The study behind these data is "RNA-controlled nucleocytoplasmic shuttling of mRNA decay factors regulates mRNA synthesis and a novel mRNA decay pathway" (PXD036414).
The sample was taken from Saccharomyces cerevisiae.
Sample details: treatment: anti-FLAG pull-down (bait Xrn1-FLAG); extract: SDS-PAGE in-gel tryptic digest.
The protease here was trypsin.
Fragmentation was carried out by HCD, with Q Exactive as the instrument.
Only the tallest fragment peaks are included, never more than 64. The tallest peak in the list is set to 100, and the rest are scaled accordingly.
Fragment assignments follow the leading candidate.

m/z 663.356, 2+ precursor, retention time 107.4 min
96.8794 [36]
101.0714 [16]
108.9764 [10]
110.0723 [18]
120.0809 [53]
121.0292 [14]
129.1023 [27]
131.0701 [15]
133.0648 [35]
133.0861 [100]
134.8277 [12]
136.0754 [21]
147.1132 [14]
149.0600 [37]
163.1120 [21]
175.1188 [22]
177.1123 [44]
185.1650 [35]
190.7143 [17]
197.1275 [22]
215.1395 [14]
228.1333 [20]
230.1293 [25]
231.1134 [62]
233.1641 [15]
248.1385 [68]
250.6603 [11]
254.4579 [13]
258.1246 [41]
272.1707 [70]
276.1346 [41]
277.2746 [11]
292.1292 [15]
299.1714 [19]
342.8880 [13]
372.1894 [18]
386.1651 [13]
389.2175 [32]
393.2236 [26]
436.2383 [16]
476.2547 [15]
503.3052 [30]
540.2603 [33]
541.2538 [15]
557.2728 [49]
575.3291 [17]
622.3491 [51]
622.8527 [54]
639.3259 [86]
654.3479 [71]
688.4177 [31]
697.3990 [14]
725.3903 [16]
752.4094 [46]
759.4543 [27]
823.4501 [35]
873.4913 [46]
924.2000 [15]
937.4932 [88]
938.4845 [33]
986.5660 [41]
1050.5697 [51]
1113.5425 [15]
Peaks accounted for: 101.0714: a1 | 120.0809: immonium F | 175.1188: y1 | 248.1385: a2 | 258.1246: b2-H2O | 276.1346: b2 | 299.1714: LNA internal | 372.1894: b3-NH3 | 389.2175: b3 | 393.2236: y3 | 540.2603: y4 | 557.2728: b5-NH3 | 575.3291: y5-CH4SO | 639.3259: y5 | 654.3479: precursor-H2O++ | 688.4177: y6-CH4SO | 752.4094: y6 | 759.4543: y7-CH4SO | 823.4501: y7 | 873.4913: y8-CH4SO | 937.4932: y8 | 1050.5697: y9
ID: QFLNALVM[+15.9949]AFR (prob. 0.99)
Mods: oxidation on M8
Theoretical neutral mass: 1324.6962 Da
Bond coverage: 8 of 10
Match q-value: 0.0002
Precursor neutral mass: 1324.697 Da